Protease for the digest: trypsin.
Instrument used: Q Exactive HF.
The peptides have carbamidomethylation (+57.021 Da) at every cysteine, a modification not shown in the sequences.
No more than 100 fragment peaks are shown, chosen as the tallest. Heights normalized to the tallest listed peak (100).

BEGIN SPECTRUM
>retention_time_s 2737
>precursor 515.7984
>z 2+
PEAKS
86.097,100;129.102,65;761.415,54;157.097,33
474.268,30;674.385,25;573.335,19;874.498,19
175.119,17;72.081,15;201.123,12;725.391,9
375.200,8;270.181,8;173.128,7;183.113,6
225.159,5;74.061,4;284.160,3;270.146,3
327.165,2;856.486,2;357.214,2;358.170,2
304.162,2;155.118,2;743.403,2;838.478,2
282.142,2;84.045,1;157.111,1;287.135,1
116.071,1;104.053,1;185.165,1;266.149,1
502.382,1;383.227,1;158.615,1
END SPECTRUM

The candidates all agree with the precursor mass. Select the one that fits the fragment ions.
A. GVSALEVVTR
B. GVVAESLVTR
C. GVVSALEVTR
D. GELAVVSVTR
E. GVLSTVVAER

Option E, GVLSTVVAER. The counts of b and y ions that match are 4 for A, 4 for B, 4 for C, 2 for D and 12 for E.

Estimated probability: 99%
Explained peaks:
  175.119 y1
  304.162 y2
  375.200 y3
  474.268 y4
  573.335 y5
  674.385 y6
  761.415 y7
  874.498 y8
  157.097 b2
  270.181 b3
  357.214 b4
  856.486 b9
  287.135 y2-NH3
  358.170 y3-NH3
  743.403 y7-H2O
  129.102 a2
  173.128 int. LS-CO
  183.113 int. LS-H2O
  201.123 int. LS
  72.081 immonium V
  74.061 immonium T
  84.045 immonium E-H2O
  86.097 immonium L/I